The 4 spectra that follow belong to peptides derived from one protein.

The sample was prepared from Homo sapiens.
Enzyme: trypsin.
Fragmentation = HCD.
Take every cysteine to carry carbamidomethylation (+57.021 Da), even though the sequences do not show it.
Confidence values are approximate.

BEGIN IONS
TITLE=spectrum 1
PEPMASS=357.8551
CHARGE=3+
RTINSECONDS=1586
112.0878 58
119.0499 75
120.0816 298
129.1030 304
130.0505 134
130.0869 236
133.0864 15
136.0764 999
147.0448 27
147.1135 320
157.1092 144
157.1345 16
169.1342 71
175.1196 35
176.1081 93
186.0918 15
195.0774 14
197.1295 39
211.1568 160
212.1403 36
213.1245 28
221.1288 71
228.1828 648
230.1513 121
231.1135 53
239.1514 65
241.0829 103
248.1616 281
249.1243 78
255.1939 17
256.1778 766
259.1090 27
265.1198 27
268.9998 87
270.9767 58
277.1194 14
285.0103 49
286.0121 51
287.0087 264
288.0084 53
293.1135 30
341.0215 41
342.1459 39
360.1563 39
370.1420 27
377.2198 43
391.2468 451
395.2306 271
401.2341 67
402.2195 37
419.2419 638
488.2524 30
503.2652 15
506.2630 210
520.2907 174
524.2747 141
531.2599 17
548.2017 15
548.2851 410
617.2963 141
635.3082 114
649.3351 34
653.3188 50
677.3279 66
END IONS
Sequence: RVYEEFTK
Certainty: very high, 99%
Explained peaks:
112.0878  R-NH3 immonium
120.0816  F immonium
129.1030  y1-H2O
130.0869  y1-NH3
136.0764  Y immonium
147.1135  y1
221.1288  int FT-CO
228.1828  a2
230.1513  y2-H2O
231.1135  int FT-H2O
239.1514  b2-NH3
248.1616  y2
249.1243  int FT
256.1778  b2
259.1090  int EF-H2O
265.1198  int YE-CO
277.1194  int EF
293.1135  int YE
377.2198  y3-H2O
391.2468  a3
395.2306  y3
401.2341  b3-H2O
402.2195  b3-NH3
419.2419  b3
506.2630  y4-H2O
520.2907  a4
524.2747  y4
531.2599  b4-NH3
548.2851  b4
635.3082  y5-H2O
649.3351  a5
653.3188  y5
677.3279  b5

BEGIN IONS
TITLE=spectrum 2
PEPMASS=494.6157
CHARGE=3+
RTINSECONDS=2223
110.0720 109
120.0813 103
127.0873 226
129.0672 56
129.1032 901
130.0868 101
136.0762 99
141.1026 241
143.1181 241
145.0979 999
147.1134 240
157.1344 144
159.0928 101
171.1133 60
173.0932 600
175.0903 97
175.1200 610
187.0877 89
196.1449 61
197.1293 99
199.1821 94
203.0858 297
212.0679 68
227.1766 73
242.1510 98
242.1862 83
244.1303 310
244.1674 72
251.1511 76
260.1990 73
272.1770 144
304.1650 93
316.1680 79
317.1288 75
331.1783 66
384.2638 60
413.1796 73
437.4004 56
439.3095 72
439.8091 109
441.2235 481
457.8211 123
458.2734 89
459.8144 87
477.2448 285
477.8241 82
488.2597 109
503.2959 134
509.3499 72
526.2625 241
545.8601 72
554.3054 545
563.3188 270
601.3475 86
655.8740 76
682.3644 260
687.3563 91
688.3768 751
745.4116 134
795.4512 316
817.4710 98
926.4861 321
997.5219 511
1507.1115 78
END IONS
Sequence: TAAIKAMLQLHER
Certainty: very high, 99%
Explained peaks:
110.0720  H immonium
145.0979  a2
173.0932  b2
175.0903  int AM-CO
175.1200  y1
203.0858  int AM
242.1510  int LQ
242.1862  int IK
244.1303  b3
251.1511  int LH
304.1650  y2
316.1680  int AML
384.2638  int AAIK
441.2235  y3
554.3054  y4
563.3188  y9++
682.3644  y5
795.4512  y6
926.4861  y7
997.5219  y8

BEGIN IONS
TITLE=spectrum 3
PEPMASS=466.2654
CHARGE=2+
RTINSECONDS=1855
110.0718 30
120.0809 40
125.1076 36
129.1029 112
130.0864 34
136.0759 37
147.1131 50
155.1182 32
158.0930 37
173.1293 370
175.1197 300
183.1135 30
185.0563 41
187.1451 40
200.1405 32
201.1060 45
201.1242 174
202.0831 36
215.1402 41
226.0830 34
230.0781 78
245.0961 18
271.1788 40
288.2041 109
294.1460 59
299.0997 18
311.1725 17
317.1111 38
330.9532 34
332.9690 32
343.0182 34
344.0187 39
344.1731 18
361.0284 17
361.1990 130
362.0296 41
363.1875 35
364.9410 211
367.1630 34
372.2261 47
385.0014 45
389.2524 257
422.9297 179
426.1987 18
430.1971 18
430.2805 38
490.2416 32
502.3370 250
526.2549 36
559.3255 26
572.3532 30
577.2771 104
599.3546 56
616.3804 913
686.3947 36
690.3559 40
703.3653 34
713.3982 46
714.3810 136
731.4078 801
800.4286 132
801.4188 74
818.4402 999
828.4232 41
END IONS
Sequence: ISN(+0.98)NITLR
Certainty: very high, 99%
Explained peaks:
158.0930  y1-NH3
173.1293  a2
175.1197  y1
183.1135  b2-H2O
187.1451  int IT-CO
201.1242  b2
202.0831  int N(+0.98)N-CO
215.1402  int IT
230.0781  int N(+0.98)N
271.1788  y2-NH3
288.2041  y2
299.0997  int SN(+0.98)N-H2O
317.1111  int SN(+0.98)N
372.2261  y3-NH3
389.2524  y3
430.1971  b4
502.3370  y4
526.2549  b5-NH3
599.3546  y5-NH3
616.3804  y5
713.3982  y6-H2O
714.3810  y6-NH3
731.4078  y6
800.4286  y7-H2O
801.4188  y7-NH3
818.4402  y7

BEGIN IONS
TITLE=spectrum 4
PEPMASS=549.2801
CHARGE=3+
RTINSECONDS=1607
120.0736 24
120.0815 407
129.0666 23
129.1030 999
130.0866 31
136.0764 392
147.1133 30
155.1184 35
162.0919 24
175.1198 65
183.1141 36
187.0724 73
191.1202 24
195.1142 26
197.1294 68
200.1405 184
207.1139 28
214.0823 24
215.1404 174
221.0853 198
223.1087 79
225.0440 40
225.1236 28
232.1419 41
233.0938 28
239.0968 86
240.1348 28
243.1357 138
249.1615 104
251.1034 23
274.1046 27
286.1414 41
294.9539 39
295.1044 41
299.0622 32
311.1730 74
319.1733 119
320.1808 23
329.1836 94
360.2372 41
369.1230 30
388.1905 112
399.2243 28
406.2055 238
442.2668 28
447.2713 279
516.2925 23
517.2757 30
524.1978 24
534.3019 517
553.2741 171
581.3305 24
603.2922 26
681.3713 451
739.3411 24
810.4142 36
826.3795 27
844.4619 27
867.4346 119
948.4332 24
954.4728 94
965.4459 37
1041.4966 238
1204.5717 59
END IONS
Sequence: AKELYSSGEFSSGRK
Certainty: very high, 99%
Explained peaks:
120.0815  F immonium
129.1030  y1-H2O
130.0866  y1-NH3
136.0764  Y immonium
147.1133  y1
183.1141  b2-NH3
187.0724  int GE
200.1405  b2
215.1404  int EL-CO
223.1087  int YS-CO
225.1236  int EL-H2O
233.0938  int YS-H2O
243.1357  int EL
251.1034  int YS
274.1046  int SGE
311.1730  b3-H2O
329.1836  b3
360.2372  y3
442.2668  b4
447.2713  y4
516.2925  y5-H2O
517.2757  y5-NH3
534.3019  y5
681.3713  y6
810.4142  y7
867.4346  y8
948.4332  b9-NH3
954.4728  y9
1041.4966  y10
1204.5717  y11

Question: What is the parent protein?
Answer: Integrator complex subunit 4 (INTS4, Q96HW7).

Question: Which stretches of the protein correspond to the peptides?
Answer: RVYEEFTK (8-15), TAAIKAMLQLHER (213-225), AKELYSSGEFSSGRK (339-353), ISNNITLR (438-445).

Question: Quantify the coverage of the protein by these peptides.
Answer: Of the 963 residues in the protein, the peptides cover 44, or 5%.